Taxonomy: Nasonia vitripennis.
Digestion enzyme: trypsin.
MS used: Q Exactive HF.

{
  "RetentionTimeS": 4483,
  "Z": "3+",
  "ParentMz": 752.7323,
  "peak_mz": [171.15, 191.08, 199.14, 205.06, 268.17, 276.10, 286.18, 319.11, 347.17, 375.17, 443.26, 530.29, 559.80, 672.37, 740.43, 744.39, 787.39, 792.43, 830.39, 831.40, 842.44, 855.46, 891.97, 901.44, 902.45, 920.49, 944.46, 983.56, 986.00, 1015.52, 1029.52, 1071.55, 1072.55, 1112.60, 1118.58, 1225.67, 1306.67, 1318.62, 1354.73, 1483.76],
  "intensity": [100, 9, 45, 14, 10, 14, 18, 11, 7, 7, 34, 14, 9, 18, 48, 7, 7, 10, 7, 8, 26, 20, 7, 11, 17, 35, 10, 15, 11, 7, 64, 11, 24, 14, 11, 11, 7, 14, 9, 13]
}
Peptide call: VVSMGVTVEELEKDPLSPAGAK (confidence 99%)
Mods: none; Chemical formula: C98H166N24O34S; Bonds covered: 14 of 21; Protein: Alanine--tRNA ligase (A0A7M7QGL2); Location: 697-718; Taxon: Nasonia vitripennis
Assigned peaks: y5 at 443.26, y6 +S at 530.29, y8 +PL at 740.43, y9 +D at 855.46, y10 +K at 983.56, y11 +E at 1112.60, y12 +L at 1225.67, y13 +E at 1354.73, y14 +E at 1483.76, y16^2 +TV at 842.44, y17^2 +V at 891.97, y18^2 +G at 920.49, y19^2 +M at 986.00, y20^2 +S at 1029.52, b2 +VV at 199.14, b3 +S at 286.18, b3-H2O at 268.17, a2 at 171.15, int(SMG) at 276.10, int(VSMG) at 375.17